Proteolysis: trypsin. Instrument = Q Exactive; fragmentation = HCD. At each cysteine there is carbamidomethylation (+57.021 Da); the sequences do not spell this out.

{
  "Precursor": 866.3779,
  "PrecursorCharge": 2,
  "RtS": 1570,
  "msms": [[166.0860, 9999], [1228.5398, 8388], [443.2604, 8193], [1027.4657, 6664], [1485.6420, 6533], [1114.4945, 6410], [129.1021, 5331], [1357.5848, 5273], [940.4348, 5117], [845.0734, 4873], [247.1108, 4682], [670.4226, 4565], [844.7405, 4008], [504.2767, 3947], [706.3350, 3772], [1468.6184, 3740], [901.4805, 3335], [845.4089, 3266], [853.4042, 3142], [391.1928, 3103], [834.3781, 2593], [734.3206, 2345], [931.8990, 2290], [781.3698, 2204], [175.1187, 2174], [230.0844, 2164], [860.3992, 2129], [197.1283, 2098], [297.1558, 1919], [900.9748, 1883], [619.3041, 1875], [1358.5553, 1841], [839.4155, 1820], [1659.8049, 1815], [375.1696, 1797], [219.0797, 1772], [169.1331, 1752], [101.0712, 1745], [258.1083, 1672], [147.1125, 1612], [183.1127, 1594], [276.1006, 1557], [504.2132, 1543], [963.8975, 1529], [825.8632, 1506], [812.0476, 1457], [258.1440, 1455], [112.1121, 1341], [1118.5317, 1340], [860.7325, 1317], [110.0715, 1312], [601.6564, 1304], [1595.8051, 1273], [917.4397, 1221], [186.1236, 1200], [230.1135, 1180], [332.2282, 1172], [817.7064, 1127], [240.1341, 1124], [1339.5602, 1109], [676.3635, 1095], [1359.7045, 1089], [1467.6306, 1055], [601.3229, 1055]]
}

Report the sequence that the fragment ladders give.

The neutral mass calculated from the precursor m/z 866.3779 and charge 2+ is 1730.741 Da.

y series from the C-terminal end, starting value H2O + H+ (19.018):
y1 175.1187: +156.1009 = R
y3 391.1928: +216.0741 = a gap (could be D + T, or E + S, in either order)
y4 504.2767: +113.0839 = L/I
y5 619.3041: +115.0274 = D
y6 706.3350: +87.0309 = S
y7 853.4042: +147.0692 = F
y8 940.4348: +87.0306 = S
y9 1027.4657: +87.0309 = S
y10 1114.4945: +87.0288 = S
y11 1228.5398: +114.0453 = N
y12 1357.5848: +129.0450 = E
y13 1485.6420: +128.0572 = Q
From the final y ion to the whole peptide (MH+): 246.11 = a gap (could be M(+15.99) + V, in either order)

b series (read from the N-terminus; start 1.007, a proton):
b2 247.1108: +246.1035 = a gap (could be M(+15.99) + V, in either order)
b3 375.1696: +128.0588 = Q
b4 504.2132: +129.0436 = E

Partial sequence: [gap 246.1035]QENSSSFSDL[gap 216.0741]R. Read L as L or I.

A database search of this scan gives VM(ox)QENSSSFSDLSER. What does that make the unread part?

VM(ox) accounts for the 246.1035 gap (calc. 246.104).
SE accounts for the 216.0741 gap (calc. 216.075).
The whole peptide comes to 1730.742 Da, against 1730.741 measured.

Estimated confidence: 99%
Annotation: 175.1187 is y1; 391.1928 is y3; 504.2767 is y4; 619.3041 is y5; 706.3350 is y6; 853.4042 is y7; 940.4348 is y8; 1027.4657 is y9; 1114.4945 is y10; 1228.5398 is y11; 1357.5848 is y12; 1485.6420 is y13; 247.1108 is b2; 375.1696 is b3; 504.2132 is b4; 1467.6306 is y13-H2O; 1468.6184 is y13-NH3; 734.3206 is y13-H2O 2+; 183.1127 is b2-CH4SO; 834.3781 is p-CH4SO 2+; 230.1135 is int(QE-CO); 258.1083 is int(QE); 276.1006 is int(M(ox)Q); 101.0712 is imm(Q)